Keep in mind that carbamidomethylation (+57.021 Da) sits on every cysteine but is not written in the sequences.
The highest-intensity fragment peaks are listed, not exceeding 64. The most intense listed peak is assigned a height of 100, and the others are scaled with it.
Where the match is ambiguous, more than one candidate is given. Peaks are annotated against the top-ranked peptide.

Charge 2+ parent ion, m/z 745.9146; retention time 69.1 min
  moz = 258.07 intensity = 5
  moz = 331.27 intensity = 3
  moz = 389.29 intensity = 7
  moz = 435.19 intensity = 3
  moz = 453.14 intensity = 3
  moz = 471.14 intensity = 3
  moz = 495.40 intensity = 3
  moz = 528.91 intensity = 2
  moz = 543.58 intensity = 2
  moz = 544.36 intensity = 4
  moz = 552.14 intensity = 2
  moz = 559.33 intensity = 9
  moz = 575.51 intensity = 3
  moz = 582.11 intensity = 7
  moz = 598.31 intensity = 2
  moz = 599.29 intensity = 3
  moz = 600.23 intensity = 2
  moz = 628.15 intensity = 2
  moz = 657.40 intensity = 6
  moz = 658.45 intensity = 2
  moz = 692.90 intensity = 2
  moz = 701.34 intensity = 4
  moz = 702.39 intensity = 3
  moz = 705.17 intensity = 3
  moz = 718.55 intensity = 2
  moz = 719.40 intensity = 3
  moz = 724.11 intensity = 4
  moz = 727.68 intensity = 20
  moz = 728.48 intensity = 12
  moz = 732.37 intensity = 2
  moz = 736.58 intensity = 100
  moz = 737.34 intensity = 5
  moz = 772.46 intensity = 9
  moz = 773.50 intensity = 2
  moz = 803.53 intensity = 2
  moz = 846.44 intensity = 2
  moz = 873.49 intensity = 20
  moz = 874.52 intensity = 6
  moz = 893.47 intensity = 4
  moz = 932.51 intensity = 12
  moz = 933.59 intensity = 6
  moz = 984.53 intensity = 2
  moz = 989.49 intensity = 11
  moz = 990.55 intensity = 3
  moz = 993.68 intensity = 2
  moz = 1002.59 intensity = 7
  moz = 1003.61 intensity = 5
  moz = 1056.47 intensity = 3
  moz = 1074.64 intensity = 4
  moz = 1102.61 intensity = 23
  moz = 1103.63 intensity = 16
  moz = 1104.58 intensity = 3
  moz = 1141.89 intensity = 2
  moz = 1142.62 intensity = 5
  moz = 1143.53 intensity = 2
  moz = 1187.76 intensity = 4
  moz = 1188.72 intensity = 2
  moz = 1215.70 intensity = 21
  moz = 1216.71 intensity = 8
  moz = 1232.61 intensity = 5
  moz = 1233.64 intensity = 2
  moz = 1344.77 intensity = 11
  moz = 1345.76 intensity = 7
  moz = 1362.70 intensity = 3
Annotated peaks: 736.58 precursor-H2O²⁺ | 1102.61 b10 | 1215.70 b11 | 1103.63 b10 isotope | 932.51 b8 | 1344.77 b12 | 989.49 b9 | 559.33 y5 | 1216.71 b11 isotope | 1345.76 b12 isotope | 389.29 y3 | 933.59 b8 isotope | 258.07 y2-H2O | 1074.64 a10 | 1187.76 a11 | 990.55 b9 isotope | 575.51 y10²⁺ | 846.44 y8 | 732.37 b6 | 803.53 b7
First choice: VIERFSAEGIIEK
Probability: 0.99
Other candidates: none close
Calculated monoisotopic mass: 1489.8140 Da
Matched intensity: 58%
Residues whose order the peaks leave open: V1-E3, R4-F5

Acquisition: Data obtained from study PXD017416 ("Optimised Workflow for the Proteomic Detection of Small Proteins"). Sample origin: Bacillus subtilis subsp. subtilis str. 168. Recorded for this sample: strain: 168 trp+; material: cells; extract: Lys-C digest; method: LTQ Orbitrap Elite, CID. MS/MS fragmentation: CID. Fragment m/z values are accurate only to about 0.5.